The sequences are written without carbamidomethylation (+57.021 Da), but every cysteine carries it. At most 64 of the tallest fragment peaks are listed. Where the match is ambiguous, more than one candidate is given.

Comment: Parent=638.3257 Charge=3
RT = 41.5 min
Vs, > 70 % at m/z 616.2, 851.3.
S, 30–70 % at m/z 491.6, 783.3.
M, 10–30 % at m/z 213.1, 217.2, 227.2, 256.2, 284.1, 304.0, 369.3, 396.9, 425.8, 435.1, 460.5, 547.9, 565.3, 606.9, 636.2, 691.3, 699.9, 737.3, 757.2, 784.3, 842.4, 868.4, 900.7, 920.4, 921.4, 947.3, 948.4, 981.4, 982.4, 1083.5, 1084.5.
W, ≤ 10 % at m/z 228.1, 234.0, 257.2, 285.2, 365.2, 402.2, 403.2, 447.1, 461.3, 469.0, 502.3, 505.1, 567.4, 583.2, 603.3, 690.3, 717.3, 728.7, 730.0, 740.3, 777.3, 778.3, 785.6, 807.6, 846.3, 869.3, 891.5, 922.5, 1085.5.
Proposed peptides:
1. LVSTDNSLYHFAYQVR (confidence 0.99)
Modifications: none | Chemical formula: C87H129N23O26 | Error: +3.8 ppm | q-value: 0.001 | Neutral mass: 1911.955 Da | Residues the ladder does not order: L1-V2, T4-S7, Q14-R16
Ion assignments:
y3: 402.2
y4: 565.3
y5: 636.2
y6: 783.3
y7: 920.4
y8: 1083.5
y13^2+: 807.6
y14^2+: 851.3
b2: 213.1
b7: 717.3
y11-H2O^2+: 690.3
y15-H2O^2+: 891.5
y6 M+1: 784.3

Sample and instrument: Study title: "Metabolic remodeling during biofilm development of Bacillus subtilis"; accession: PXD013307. Sample origin: Bacillus subtilis subsp. subtilis NCIB 3610 = ATCC 6051 = DSM 10. The sample: strain: NCIB 3610; material: pellicle biofilm cells; time: 28 h. The proteins underwent trypsin digestion. Ion dissociation was performed by HCD. The fragment scans are low resolution (about ±0.5 m/z).